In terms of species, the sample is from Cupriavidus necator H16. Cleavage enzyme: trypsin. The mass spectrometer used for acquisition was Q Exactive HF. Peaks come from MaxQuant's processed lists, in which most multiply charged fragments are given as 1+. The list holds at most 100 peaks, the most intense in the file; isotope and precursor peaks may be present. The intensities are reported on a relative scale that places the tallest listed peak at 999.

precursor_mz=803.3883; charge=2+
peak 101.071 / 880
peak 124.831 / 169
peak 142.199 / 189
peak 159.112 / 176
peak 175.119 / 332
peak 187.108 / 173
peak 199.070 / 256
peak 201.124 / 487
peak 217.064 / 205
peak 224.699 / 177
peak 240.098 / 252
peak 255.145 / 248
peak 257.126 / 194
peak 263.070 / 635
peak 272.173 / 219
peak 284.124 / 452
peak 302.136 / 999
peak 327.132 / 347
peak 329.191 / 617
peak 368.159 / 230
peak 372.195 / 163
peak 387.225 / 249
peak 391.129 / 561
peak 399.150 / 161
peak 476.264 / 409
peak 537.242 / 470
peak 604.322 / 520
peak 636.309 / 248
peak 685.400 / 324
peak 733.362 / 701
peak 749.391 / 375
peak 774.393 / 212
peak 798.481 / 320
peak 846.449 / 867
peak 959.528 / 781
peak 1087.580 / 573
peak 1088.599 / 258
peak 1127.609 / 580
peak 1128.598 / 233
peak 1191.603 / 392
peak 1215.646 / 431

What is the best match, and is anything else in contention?
M[+15.9949]DQQQLLEQFGPR (0.99)

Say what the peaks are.
imm(Q) at 101.071, y_1 at 175.119, b_2-CH4SO at 199.070, y_2-NH3 at 255.145, internal QQ at 257.126, b_2 at 263.070, y_2 at 272.173, b_3-CH4SO at 327.132, y_3 at 329.191, b_3 at 391.129, y_4 at 476.264, y_5 at 604.322, y_6 at 733.362, y_7 at 846.449, y_8 at 959.528, y_9 at 1087.580, y_10 at 1215.646

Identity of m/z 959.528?
What appears at m/z 959.528 is y_8, namely the last 8 residues (LLEQFGPR), charge 1+.

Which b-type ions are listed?
b2 and b3.

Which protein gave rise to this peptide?
Electron transfer flavoprotein-ubiquinone oxidoreductase (fixC, Q0KC07), residues 1 to 13.

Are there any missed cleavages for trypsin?
There are none.